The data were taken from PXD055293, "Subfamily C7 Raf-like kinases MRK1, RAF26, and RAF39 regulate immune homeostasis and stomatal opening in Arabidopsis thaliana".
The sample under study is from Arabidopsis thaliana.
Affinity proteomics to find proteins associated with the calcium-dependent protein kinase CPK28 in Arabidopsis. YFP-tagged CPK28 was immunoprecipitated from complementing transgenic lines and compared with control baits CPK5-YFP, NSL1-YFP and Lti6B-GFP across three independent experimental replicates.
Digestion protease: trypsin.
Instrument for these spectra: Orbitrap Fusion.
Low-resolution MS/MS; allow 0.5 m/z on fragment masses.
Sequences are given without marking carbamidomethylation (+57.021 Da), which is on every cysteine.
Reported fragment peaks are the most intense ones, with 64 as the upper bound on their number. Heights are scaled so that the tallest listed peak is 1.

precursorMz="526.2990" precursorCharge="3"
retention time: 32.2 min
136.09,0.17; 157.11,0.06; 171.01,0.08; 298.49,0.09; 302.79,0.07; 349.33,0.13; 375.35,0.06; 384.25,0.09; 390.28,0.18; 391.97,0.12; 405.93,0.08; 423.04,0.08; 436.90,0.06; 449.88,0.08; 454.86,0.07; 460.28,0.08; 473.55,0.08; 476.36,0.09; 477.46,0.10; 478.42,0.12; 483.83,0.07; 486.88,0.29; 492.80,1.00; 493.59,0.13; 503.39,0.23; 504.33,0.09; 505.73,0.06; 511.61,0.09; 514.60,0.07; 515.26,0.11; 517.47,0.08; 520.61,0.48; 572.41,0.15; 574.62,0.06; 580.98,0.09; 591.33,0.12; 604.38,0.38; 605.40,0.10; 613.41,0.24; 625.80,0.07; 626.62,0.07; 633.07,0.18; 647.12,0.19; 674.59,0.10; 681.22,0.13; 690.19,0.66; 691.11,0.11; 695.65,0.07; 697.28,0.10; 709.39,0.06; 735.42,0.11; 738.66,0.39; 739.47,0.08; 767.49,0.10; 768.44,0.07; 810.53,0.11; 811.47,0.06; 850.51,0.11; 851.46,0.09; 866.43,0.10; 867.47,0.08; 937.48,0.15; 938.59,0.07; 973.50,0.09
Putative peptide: TPNIRDIYTLSRK
Match confidence: low, 50%
Alternative assignments: TPNIRDLYTLSRK [low, 50%]
The I/L forms fit the peaks equally well.
Precursor neutral mass: 1575.875 Da
Ions assigned, assuming the first: y3 at 390.28; y4 at 503.39; y5 at 604.38; y5^2 at 302.79; y6 at 767.49; y6^2 at 384.25; y10^2 at 633.07; y11^2 at 690.19; y12^2 at 738.66; y12^3 at 492.80; b6 at 697.28; b6^2 at 349.33; b7 at 810.53; b7^2 at 405.93; b8 at 973.50; y6-H2O^2 at 375.35; b8-H2O^2 at 478.42; parent-H2O^3 at 520.61; imm Y at 136.09; y4 iso1 at 504.33; y5 iso1 at 605.40; b7 iso1 at 811.47